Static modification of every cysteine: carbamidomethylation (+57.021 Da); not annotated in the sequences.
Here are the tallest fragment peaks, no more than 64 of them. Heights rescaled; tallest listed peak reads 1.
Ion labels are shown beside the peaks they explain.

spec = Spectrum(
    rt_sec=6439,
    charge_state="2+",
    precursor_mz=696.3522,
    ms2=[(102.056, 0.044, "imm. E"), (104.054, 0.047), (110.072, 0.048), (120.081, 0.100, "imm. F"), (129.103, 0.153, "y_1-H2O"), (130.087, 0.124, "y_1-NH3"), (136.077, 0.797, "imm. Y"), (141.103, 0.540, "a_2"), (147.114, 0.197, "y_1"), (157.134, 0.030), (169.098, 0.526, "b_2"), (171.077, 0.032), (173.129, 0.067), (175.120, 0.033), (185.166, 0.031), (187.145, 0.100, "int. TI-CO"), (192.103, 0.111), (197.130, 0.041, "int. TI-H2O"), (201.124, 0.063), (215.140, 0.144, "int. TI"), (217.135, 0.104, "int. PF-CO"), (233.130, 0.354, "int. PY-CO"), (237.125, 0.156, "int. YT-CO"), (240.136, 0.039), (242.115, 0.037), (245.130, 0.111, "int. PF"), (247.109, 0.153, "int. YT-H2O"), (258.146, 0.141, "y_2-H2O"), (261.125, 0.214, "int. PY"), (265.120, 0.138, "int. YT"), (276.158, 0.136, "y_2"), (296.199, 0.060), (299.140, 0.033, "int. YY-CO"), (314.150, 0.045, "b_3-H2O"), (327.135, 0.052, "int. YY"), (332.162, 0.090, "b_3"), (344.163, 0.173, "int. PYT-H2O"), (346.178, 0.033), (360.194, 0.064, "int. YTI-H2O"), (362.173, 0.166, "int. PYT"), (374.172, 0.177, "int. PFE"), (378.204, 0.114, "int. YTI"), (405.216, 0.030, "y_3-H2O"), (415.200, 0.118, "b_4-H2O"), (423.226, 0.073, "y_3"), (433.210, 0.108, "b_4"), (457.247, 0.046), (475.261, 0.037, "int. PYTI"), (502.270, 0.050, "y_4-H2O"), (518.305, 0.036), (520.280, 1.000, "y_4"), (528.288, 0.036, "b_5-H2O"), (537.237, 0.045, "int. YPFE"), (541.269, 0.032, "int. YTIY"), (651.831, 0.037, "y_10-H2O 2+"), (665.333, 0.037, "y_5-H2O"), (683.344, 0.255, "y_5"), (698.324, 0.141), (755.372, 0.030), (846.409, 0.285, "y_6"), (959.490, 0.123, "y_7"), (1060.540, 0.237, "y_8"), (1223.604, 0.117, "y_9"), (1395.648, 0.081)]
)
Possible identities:
1) APYTIYYPFEK, very strong
Chemical formula: C70H94N12O18
Theoretical neutral mass: 1390.6809 Da
Cleavages seen: 9 of 10
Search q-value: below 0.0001
Order not fixed by the main ion series: A1-P2

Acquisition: Species of origin: Candida albicans. The sample: material: isolated mitochondria; extract: FASP trypsin digest. Protease for the digest: trypsin. Acquisition: HCD on LTQ Orbitrap Elite.